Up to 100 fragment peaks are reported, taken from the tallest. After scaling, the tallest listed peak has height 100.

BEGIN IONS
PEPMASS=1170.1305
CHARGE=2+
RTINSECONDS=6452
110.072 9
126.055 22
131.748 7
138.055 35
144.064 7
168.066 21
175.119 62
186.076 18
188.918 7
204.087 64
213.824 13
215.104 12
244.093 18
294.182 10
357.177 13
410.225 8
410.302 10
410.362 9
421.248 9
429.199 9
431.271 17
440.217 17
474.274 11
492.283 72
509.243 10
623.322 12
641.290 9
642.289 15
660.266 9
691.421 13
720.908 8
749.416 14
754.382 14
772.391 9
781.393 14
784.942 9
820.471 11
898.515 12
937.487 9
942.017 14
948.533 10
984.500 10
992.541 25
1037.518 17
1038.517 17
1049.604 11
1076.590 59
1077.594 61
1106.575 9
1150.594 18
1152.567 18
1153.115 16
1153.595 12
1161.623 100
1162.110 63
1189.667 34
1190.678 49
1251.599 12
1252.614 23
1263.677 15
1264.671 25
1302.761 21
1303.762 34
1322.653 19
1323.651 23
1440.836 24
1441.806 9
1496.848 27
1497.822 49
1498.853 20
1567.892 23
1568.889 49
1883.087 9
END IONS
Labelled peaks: 175.119 y1 +R, 431.271 y3 +QK, 691.421 y5 +FI, 820.471 y6 +E, 948.533 y7 +Q, 1076.590 y9 +GA, 1189.667 y10 +I, 1302.761 y11 +L, 1496.848 y13 +GH, 1567.892 y14 +A, 244.093 b2 +EN, 357.177 b3 +L, 772.391 b7, 1037.518 b10 +AGH, 1150.594 b11 +L, 1263.677 b12 +I, 440.217 b4-H2O, 641.290 b6-H2O, 642.289 b6-NH3, 754.382 b7-H2O, 623.322 b12-H2O²⁺, 1161.623 p-NH3²⁺, 110.072 imm(H), 1038.517 b10 iso1, 1077.594 y9 iso1, 1190.678 y10 iso1, 1303.762 y11 iso1
Proposed peptide: ENLTSNIAGHLIGAQEFIQKR, very strong
Modifications: none | Chemical formula: C102H167N31O32 | Theoretical neutral mass: 2338.2393 Da | Error: +3.0 ppm | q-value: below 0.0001 | From protein: Catalase (DPMN_042143, A0A9D4HWP6) | Location: 455-475 | Order not fixed by the main ion series: E1-N2, T4-I7, G9-H10, G13-A14, F17-I18, Q19-K20

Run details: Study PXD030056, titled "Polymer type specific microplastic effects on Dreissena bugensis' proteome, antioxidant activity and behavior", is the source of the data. The sample originates from Dreissena rostriformis bugensis. Sample details: material: digestive gland. Proteolysis: trypsin. Source instrument: Q Exactive HF-X.